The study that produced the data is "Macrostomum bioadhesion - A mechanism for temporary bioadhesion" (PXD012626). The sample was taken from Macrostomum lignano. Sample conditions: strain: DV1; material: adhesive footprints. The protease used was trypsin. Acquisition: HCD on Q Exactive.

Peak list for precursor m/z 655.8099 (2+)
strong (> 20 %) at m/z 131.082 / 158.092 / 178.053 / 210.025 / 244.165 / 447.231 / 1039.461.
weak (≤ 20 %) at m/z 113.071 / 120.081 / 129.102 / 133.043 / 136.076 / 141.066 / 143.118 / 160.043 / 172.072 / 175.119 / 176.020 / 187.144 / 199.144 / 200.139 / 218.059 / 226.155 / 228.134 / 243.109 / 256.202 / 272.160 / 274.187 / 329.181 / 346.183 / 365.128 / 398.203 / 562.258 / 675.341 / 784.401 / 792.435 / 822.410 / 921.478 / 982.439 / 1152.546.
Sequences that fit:
* [Carbamidomethyl]-TLGC[Carbamidomethyl]FIDTGNR	moderate, 80%
Annotated peaks: immonium F 120.081; a(1) 131.082; immonium C(cam) 133.043; y(1)-17 158.092; int(GN) 172.072; y(1) 175.119; int(GC[Carbamidomethyl]) 218.059; a(2) 244.165; b(2) 272.160; b(3) 329.181; y(3) 346.183; int(GC[Carbamidomethyl]F) 365.128; y(4) 447.231; y(5) 562.258; y(6) 675.341; y(7) 822.410; y(8) 982.439; y(9) 1039.461; y(10) 1152.546